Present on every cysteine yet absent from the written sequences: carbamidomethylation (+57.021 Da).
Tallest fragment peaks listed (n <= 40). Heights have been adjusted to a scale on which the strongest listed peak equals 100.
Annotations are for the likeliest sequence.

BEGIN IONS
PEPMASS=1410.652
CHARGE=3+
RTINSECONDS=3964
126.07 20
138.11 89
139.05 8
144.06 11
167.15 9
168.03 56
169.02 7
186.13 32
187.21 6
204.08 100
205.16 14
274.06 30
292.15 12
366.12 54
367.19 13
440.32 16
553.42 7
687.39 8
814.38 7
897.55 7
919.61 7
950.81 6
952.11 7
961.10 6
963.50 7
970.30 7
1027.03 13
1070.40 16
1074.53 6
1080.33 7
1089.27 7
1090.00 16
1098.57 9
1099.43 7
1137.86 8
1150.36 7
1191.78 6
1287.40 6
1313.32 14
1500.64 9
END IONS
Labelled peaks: -
Rank 1: unassigned

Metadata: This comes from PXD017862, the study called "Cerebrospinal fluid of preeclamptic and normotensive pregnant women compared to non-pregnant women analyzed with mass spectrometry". The sample was prepared from Homo sapiens. The sample: material: cerebrospinal fluid; clinical group: preeclampsia. Proteolysis was carried out with trypsin. Instrument: Orbitrap Fusion Lumos. Fragment masses are of low resolution, good to about 0.5 m/z.